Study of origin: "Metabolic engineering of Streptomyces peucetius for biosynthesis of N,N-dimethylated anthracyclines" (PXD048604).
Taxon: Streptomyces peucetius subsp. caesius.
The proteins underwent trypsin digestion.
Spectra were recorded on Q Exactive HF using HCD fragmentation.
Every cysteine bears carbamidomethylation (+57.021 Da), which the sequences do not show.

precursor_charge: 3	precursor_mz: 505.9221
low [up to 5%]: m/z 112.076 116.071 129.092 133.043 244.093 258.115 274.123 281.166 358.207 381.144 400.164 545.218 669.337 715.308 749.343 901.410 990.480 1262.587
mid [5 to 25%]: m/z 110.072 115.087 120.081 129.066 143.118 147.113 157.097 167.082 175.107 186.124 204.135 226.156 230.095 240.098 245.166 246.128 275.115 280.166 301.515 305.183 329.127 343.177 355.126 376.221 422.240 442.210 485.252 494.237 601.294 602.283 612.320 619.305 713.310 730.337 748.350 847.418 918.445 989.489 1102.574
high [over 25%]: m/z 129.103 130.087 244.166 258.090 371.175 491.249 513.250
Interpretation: GVPCIAAVEQDATGK (confidence 0.99)
PTMs: only the fixed ones
Formula: C63H106N18O23S
Mass error: +3.0 ppm
Explained intensity: 69%
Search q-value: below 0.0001
Species: Streptomyces peucetius
Order not fixed by the main ion series: G1-V2, P3-C4
Annotated peaks: 147.113 = y1, 204.135 = y2, 305.183 = y3, 376.221 = y4, 491.249 = y5, 246.128 = y5^2, 619.305 = y6, 748.350 = y7, 847.418 = y8, 918.445 = y9, 989.489 = y10, 1102.574 = y11, 157.097 = b2, 669.337 = b7, 130.087 = y1-NH3, 186.124 = y2-H2O, 358.207 = y4-H2O, 601.294 = y6-H2O, 602.283 = y6-NH3, 730.337 = y7-H2O, 129.103 = a2, 226.156 = a3, 230.095 = internal PC-CO, 244.093 = internal QD, 258.090 = internal PC, 274.123 = internal CI, 371.175 = internal PCI, 442.210 = internal PCIA, 513.250 = internal PCIAA, 612.320 = internal PCIAAV, 133.043 = imm. C(cam)